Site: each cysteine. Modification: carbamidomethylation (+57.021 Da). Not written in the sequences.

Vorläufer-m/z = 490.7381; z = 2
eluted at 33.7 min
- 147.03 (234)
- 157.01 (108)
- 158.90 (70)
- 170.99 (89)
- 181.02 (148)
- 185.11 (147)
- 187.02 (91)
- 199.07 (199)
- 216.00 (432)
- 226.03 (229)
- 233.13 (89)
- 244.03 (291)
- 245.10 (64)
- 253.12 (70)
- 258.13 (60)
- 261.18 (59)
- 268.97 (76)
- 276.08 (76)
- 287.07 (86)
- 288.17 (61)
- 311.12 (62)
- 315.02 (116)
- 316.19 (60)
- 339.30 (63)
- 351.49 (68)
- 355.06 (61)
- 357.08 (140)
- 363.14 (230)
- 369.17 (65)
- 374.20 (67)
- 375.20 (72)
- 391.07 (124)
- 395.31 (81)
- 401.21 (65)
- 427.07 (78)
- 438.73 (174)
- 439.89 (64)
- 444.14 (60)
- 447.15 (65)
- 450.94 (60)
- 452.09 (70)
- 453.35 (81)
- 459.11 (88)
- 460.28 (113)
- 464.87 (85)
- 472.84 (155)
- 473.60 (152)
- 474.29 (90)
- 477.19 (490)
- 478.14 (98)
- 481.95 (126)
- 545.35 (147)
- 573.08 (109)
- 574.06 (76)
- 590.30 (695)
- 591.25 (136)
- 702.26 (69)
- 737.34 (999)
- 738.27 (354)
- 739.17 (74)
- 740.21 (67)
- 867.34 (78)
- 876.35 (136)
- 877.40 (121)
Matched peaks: {"y1 +K": 147.03, "y2 +E": 276.08, "y4 +NS": 477.19, "y5 +L": 590.30, "y6 +F": 737.34, "y6++": 369.17, "b2 +NE": 244.03, "b3 +F": 391.07, "y2-H2O": 258.13, "b2-H2O": 226.03, "b3-NH3": 374.20, "a2": 216.00, "y3 or a3": 363.14, "parent-H2O++": 481.95, "y4 13C": 478.14, "y5 13C": 591.25, "y6 13C": 738.27}
Candidate sequences:
- NEFLNSEK	near certain, 99%
Modified residues: none; Backbone bonds with an ion: 5 of 7; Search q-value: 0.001; Source protein: Outer membrane efflux protein (HMPREF0389_01565, D6GTX5); Position in protein: 339-346; Observed mass: 979.462 Da; Stretches of unproven order: N1-E2, N5-S6

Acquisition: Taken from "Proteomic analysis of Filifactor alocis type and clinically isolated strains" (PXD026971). Source species: Filifactor alocis. Sample conditions: material: cells; medium: fastidious anaerobe agar; time: 3 days; extract: tryptic digest (PreOmics iST). Digestion enzyme: trypsin. Data were collected with HCD fragmentation on Orbitrap Fusion. Fragment m/z values are accurate only to about 0.5.